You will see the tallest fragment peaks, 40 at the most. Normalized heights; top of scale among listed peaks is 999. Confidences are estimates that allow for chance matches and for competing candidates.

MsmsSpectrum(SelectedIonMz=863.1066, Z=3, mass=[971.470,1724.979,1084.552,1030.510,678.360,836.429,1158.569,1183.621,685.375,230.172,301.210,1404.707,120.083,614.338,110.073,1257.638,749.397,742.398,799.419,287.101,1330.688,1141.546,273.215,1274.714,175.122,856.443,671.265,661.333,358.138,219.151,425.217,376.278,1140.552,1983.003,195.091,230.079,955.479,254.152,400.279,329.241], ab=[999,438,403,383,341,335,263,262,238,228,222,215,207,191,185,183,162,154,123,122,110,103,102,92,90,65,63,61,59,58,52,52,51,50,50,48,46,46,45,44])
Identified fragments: 175.122: y1 | 425.217: y3 | 678.360: y6 | 749.397: y7 | 836.429: y8 | 1030.510: y10 | 1158.569: y11 | 1257.638: y12 | 1404.707: y13 | 301.210: b1 | 614.338: b4 | 685.375: b5 | 742.398: b6 | 799.419: b7 | 856.443: b8 | 971.470: b9 | 1084.552: b10 | 1183.621: b11 | 1330.688: b12 | 955.479: b18²⁺ | 661.333: y6-NH3 | 1140.552: y11-H2O | 1141.546: y11-NH3 | 273.215: a1 | 230.079: internal GGD | 254.152: internal PGV | 287.101: internal GGGD | 110.073: imm. H | 120.083: imm. F | 230.172: whole tag
Peptide: (tmt)-APSEAGGGDLVFVQGHSAPGVYSR
Probability: 99%
Next best: -
Modifications: a TMT 6/10/11-plex tag on the N-terminus
Formula: C111[13C]4H176N31[15N]O36
Explained intensity: 86%
Bond coverage: 17 of 23
From protein: Pyruvate dehydrogenase E1 component (pdhA, Q59097)
Position in protein: 134-157
Measured neutral mass: 2586.298 Da
Order not shown by the fragments: P2-E4, G15-H16, P19-V21, Y22-S23

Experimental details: Sample organism: Cupriavidus necator H16. Recorded for this sample: strain: H16; material: cells. The peptides result from digestion with trypsin. Instrument used: Q Exactive. These are deconvoluted peaks, so an ion of higher charge, the precursor included, can appear at its 1+ m/z.